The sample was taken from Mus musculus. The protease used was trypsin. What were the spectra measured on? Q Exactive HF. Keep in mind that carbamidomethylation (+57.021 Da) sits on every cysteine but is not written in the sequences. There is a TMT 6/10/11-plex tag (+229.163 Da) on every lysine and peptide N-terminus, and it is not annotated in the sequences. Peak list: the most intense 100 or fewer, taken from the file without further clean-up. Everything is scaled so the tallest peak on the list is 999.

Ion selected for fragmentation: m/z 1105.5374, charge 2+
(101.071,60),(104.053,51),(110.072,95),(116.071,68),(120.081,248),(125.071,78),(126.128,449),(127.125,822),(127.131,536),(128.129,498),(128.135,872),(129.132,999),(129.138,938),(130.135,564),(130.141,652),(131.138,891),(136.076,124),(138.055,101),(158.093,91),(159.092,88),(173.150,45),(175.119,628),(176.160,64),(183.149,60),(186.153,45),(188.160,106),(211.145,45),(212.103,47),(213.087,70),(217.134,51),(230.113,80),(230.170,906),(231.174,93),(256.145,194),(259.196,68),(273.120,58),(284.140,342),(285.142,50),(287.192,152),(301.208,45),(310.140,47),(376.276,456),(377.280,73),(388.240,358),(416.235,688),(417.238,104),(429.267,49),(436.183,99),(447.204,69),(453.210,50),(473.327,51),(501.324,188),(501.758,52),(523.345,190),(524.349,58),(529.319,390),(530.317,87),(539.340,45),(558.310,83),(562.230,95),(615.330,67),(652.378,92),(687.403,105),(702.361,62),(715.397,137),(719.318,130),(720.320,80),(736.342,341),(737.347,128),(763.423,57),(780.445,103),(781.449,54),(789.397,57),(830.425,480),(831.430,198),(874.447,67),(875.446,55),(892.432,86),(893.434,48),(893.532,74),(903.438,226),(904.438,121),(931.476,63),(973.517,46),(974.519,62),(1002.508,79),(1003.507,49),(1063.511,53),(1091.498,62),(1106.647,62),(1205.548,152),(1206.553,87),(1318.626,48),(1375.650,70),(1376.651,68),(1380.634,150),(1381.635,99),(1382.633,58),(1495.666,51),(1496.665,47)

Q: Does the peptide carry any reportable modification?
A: No reportable modification.

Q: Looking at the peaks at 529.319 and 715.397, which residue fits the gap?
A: The match is tryptophan (W): gap 186.078, residue mass 186.079.

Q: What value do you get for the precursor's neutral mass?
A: The neutral mass is 2209.060 Da, from (m/z − 1.00728) × 2.

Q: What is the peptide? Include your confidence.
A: GELWDTCNIGVPWYDR
ID confidence: very strong, 99%

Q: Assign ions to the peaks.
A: 126.128 = reporter ion, 127.125 = reporter ion, 127.131 = reporter ion, 128.129 = reporter ion, 128.135 = reporter ion, 129.132 = reporter ion, 129.138 = reporter ion, 130.135 = reporter ion, 130.141 = reporter ion, 131.138 = reporter ion, 136.076 = immonium Y, 158.093 = y(1)-NH3, 159.092 = immonium W, 175.119 = y(1), 230.170 = tag ion, 231.174 = tag ion isotope, 256.145 = internal-PW-CO, 259.196 = a(1), 273.120 = y(2)-NH3, 284.140 = internal-PW, 285.142 = internal-PW isotope, 287.192 = b(1), 388.240 = a(2), 416.235 = b(2), 417.238 = b(2) isotope, 436.183 = y(3)-NH3, 447.204 = internal-PWY, 453.210 = y(3), 501.324 = a(3), 529.319 = b(3), 562.230 = internal-PWYD, 687.403 = a(4), 715.397 = b(4), 719.318 = y(5)-NH3, 720.320 = y(5)-NH3 isotope, 736.342 = y(5), 737.347 = y(5) isotope, 830.425 = b(5), 831.430 = b(5) isotope, 892.432 = y(7), 893.434 = y(7) isotope, 931.476 = b(6), 1063.511 = a(7), 1091.498 = b(7), 1205.548 = b(8), 1206.553 = b(8) isotope, 1318.626 = b(9), 1375.650 = b(10), 1376.651 = b(10) isotope, 1380.634 = y(11), 1381.635 = y(11) isotope, 1382.633 = y(11) 2nd isotope, 1495.666 = y(12), 1496.665 = y(12) isotope

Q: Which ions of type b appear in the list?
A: b1, b2, b3, b4, b5, b6, b7, b8, b9 and b10.

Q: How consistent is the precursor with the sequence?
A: Error in ppm: +6.2 (calculated m/z 1105.5305).

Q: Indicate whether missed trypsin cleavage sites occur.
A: None.